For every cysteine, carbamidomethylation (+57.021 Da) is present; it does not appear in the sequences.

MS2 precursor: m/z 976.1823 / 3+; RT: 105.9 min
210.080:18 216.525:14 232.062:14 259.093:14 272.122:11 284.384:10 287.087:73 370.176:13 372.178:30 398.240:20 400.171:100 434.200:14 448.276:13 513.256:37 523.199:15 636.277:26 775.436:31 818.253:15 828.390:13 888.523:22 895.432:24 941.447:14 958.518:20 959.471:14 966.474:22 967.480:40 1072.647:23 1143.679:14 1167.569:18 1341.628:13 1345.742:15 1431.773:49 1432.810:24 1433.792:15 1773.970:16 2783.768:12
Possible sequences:
1. (ac)-DELILEGNDIELVSNSAALIQQATTVK (confidence 0.40)
Precursor neutral mass: 2925.525 Da
Assignments: a2 at 259.093; b2 at 287.087; a3 at 372.178; b3 at 400.171; y4 at 448.276; b4 at 513.256; y7 at 775.436; y8 at 888.523; y10 at 1072.647; y11 at 1143.679; y14 at 1431.773

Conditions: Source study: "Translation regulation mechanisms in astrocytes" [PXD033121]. In terms of species, the sample is from Mus musculus. Enzymatic digestion was performed using trypsin. Fragmentation was carried out by HCD, with Q Exactive HF as the instrument.